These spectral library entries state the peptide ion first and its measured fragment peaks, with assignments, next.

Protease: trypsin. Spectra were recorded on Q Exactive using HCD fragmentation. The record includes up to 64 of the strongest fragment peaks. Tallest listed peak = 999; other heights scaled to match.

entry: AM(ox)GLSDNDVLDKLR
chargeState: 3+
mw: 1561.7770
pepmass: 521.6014
peaks:
  117.066: 67
  120.081: 150
  127.087: 134
  129.103: 223
  136.076: 144
  138.055: 999
  141.066: 75
  143.118: 259
  145.061: 101
  155.081: 246  # b2-CH4SO
  159.076: 75
  169.134: 205
  171.113: 178
  173.129: 91
  175.119: 253  # y1
  185.092: 86
  187.071: 103
  187.144: 72
  197.129: 160
  200.140: 113  # y3-NH3 2+
  201.124: 115
  202.053: 274
  204.135: 79
  219.079: 146  # b2
  276.102: 149  # b3
  288.203: 122  # y2
  298.176: 95
  300.156: 153
  328.210: 92
  372.243: 88  # y6 2+
  416.303: 138  # y3
  432.137: 86  # int. SDND
  468.279: 100
  474.282: 465
  476.588: 149
  486.777: 130  # y8 2+
  500.269: 133  # prec-CH4SO 3+
  513.811: 140
  529.344: 120
  531.326: 226  # y4
  544.290: 102  # y9 2+
  562.336: 684
  587.808: 614  # y10 2+
  598.394: 141
  612.859: 550
  643.389: 235
  644.416: 487  # y5
  655.418: 168
  662.341: 131
  664.350: 88  # y12-NH3 2+
  667.856: 247
  672.860: 747  # y12 2+
  687.358: 85
  687.859: 147
  710.924: 125
  718.383: 203
  723.375: 120
  743.478: 139  # y6
  756.317: 67  # b8-CH4SO
  758.417: 80
  840.531: 128
  858.500: 147  # y7
  1123.663: 90
  1174.600: 143  # y10
Probability: 99%

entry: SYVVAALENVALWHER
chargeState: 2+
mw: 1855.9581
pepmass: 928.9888
peaks:
  136.076: 225  # immonium Y
  143.118: 208  # int. VA-CO
  171.113: 143  # int. VA
  175.119: 564  # y1
  185.129: 137  # int. AL
  185.165: 154
  213.160: 131
  223.108: 376  # a2
  228.135: 485
  242.150: 164  # int. VAA
  244.093: 529  # int. EN
  251.103: 935  # b2
  303.178: 208
  304.162: 155  # y2
  315.131: 760
  341.219: 136  # int. VVAA
  350.172: 999  # b3
  414.199: 285  # int. ENVA
  421.204: 161
  441.221: 389  # y3
  444.221: 729
  449.241: 252  # b4
  492.234: 140
  502.269: 171  # b5-H2O
  520.278: 267  # b5
  573.304: 181  # b6-H2O
  575.261: 447
  591.316: 279  # b6
  627.298: 489  # y4
  674.333: 245
  740.385: 262  # y5
  754.425: 160
  758.381: 198
  775.397: 145
  788.442: 144
  805.366: 248
  811.422: 553  # y6
  816.407: 134
  826.357: 196
  876.442: 142
  910.493: 193  # y7
  934.413: 323
  947.453: 195
  976.524: 130
  1018.482: 206
  1024.534: 442  # y8
  1031.444: 169
  1033.476: 208
  1046.540: 143
  1051.540: 441
  1095.054: 300
  1099.573: 181  # b11-H2O
  1104.536: 144
  1130.575: 310
  1153.576: 681  # y9
  1186.658: 174
  1187.114: 209
  1266.662: 562  # y10
  1276.719: 470
  1337.697: 646  # y11
  1408.735: 652  # y12
  1507.802: 252  # y13
  1514.754: 165
  1515.761: 177
Probability: 99%

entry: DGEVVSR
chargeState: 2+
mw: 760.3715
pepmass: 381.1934
peaks:
  56.050: 60
  63.564: 74
  70.066: 290
  72.082: 218  # immonium V
  74.061: 71
  84.045: 118  # immonium E-H2O
  84.082: 132
  86.097: 530
  88.040: 100  # a1
  96.872: 45
  101.071: 41
  102.055: 262  # immonium E
  110.072: 49
  113.071: 163
  115.087: 36
  120.081: 37
  124.040: 999
  127.051: 47
  127.087: 40
  129.102: 162
  130.087: 56
  136.076: 45
  141.066: 75
  142.123: 43
  144.066: 41
  145.061: 106  # a2
  147.113: 95
  155.081: 49
  158.093: 41  # y1-NH3
  173.056: 185  # b2
  175.119: 215  # y1
  187.071: 50
  187.144: 105
  188.038: 433
  189.087: 46
  205.064: 238
  215.139: 39
  218.150: 62
  222.656: 42
  226.119: 168
  237.123: 38
  245.124: 42  # y2-NH3
  262.151: 166  # y2
  278.676: 143
  288.203: 34
  297.156: 37
  302.098: 166  # b3
  311.208: 149
  333.189: 41
  339.203: 133
  341.185: 37
  348.705: 95
  360.193: 77
  360.526: 35
  361.220: 321  # y3
  410.241: 92
  459.294: 38
  460.288: 336  # y4
  533.304: 61
  546.298: 193
  547.287: 67
  556.346: 616
  589.331: 50  # y5
  647.344: 100
Probability: 99%